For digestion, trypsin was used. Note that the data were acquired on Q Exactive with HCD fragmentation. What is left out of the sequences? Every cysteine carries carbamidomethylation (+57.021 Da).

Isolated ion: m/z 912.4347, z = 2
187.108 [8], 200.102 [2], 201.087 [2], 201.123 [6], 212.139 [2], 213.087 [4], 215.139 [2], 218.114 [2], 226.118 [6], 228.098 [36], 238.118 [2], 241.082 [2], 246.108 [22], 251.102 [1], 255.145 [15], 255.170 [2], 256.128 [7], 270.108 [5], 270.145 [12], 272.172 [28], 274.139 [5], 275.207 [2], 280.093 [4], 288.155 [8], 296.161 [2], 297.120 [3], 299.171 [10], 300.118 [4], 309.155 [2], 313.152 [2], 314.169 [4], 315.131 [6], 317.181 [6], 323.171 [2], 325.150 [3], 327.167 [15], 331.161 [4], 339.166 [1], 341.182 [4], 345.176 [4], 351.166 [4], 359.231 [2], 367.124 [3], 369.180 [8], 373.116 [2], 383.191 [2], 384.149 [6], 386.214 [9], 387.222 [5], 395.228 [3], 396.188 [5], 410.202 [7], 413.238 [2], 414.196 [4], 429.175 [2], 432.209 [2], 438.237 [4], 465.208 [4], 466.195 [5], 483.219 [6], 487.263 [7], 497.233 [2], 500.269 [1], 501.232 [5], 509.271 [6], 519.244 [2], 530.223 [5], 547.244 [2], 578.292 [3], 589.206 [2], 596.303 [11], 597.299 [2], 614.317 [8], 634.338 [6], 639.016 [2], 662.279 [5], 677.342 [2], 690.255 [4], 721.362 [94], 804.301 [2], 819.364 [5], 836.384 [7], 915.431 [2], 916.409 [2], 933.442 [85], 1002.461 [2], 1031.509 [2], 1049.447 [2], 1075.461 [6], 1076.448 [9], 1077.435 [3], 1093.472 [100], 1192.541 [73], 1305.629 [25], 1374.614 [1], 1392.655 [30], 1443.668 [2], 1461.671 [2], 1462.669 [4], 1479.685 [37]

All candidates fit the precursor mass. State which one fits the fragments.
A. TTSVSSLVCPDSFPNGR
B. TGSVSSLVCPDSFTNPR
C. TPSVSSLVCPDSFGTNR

Choose B, TGSVSSLVCPDSFTNPR. b and y ions with a match: 2 for A, 16 for B and 0 for C.

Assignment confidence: 99%
Annotated peaks:
1093.472: y9
721.362: y6
933.442: y8
1192.541: y10
1479.685: y13
228.098: b3-H2O
1392.655: y12
272.172: y2
1305.629: y11
246.108: b3
255.145: y2-NH3
327.167: b4-H2O
270.145: SSL-H2O internal
386.214: y3
1076.448: y9-NH3
288.155: SSL internal
614.317: b7-H2O
187.108: SV internal
487.263: y4
256.128: SVS-H2O internal
836.384: y7
317.181: a4
1075.461: y9-H2O
201.123: SL internal
662.279: PDSFTN internal
387.222: VSSL internal
819.364: y7-NH3
501.232: b6-H2O
274.139: SVS internal
414.196: b5-H2O
345.176: b4
213.087: PD internal
331.161: GSVS internal
300.118: PDS internal
1462.669: y13-NH3
432.209: b5
547.244: y9²⁺
1461.671: y13-H2O
916.409: y8-NH3
313.152: TNP internal
218.114: a3
373.116: CPD internal
519.244: b6
915.431: y8-H2O